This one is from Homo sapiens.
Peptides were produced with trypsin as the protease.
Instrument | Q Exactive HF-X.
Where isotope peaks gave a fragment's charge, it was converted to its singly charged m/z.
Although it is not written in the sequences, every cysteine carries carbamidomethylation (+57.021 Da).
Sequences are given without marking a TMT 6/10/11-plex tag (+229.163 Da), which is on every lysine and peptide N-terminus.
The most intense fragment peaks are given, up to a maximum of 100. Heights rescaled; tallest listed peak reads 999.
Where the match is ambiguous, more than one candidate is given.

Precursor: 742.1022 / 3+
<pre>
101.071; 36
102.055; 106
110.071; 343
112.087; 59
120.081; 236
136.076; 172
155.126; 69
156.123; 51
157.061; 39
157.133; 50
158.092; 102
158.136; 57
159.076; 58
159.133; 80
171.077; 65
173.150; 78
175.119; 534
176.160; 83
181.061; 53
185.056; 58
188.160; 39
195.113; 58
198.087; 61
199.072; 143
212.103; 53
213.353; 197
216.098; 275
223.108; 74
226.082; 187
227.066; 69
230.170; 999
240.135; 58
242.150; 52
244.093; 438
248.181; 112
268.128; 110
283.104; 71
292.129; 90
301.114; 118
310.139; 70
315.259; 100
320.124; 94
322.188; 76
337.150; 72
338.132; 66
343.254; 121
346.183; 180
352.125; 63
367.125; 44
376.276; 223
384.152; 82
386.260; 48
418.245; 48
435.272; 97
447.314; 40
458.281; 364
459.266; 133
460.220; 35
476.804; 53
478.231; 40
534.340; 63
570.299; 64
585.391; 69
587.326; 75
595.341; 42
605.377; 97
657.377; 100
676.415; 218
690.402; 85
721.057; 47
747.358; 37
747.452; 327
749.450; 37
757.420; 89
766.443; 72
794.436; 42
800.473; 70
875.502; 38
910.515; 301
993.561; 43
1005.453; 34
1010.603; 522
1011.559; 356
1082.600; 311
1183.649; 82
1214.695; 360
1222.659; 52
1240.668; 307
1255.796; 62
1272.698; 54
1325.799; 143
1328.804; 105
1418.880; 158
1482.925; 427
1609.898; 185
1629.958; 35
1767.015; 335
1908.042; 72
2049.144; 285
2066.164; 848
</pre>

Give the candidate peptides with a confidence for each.
LDHKFDLMYAKR
Estimated confidence: 99%

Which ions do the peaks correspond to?
y(1) at 175.12, y(6) at 1010.60, y(8) at 1272.70, y(9) at 1629.96, y(10) at 1767.02, b(1) at 343.25, b(2) at 458.28, b(3) at 595.34, b(4)^2 at 476.80, b(6) at 1214.70, y(1)-NH3 at 158.09, y(4)-NH3 at 749.45, y(10)-NH3^2 at 875.50, a(1) at 315.26, int(DHKF) at 757.42, immonium H at 110.07, immonium R-NH3 at 112.09, immonium F at 120.08, immonium Y at 136.08, tag ion at 230.17

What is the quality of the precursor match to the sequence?
The theoretical m/z is 742.1008, which gives an error of +1.8 ppm.